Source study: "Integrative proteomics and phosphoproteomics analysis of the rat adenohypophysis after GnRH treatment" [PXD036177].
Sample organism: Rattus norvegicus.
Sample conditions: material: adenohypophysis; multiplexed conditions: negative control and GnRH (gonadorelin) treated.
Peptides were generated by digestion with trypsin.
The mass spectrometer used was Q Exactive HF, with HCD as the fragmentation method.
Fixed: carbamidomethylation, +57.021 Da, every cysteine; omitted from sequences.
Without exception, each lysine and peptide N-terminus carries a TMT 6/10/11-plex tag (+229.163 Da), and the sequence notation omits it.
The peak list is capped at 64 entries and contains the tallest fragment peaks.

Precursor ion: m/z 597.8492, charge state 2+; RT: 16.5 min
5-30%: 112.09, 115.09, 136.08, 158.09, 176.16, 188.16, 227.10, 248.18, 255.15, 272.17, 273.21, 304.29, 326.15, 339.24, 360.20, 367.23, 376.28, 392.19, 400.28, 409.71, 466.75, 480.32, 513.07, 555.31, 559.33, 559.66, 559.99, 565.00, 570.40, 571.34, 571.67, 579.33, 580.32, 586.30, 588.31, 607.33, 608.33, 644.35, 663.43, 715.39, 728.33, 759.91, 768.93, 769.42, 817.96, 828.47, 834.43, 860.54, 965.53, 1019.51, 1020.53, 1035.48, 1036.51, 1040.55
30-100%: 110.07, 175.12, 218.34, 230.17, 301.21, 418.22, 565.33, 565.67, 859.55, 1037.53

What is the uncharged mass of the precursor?
Subtract 1.00728 from the m/z and multiply the result by 2: 1193.684 Da.

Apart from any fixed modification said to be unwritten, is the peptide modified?
No.

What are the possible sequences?
HIAGLNANR
Posterior probability: 98%

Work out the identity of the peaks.
* 230.17 = tag ion
* 175.12 = y(1)
* 110.07 = imm H
* 360.20 = y(3)
* 367.23 = b(1)
* 828.47 = y(8)
* 715.39 = y(7)
* 158.09 = y(1)-17
* 480.32 = b(2)
* 112.09 = imm R-17
* 644.35 = y(6)
* 339.24 = a(1)

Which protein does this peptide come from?
S1 RNA-binding domain-containing protein 1 (Srbd1, D4A9B0), residues 716 to 724.

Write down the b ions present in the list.
b1 and b2.

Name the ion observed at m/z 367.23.
Peak at m/z 367.23, assigned b(1): the first residue (H), charge 1+.

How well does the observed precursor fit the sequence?
Calculated m/z: 597.8489; error: +0.5 ppm.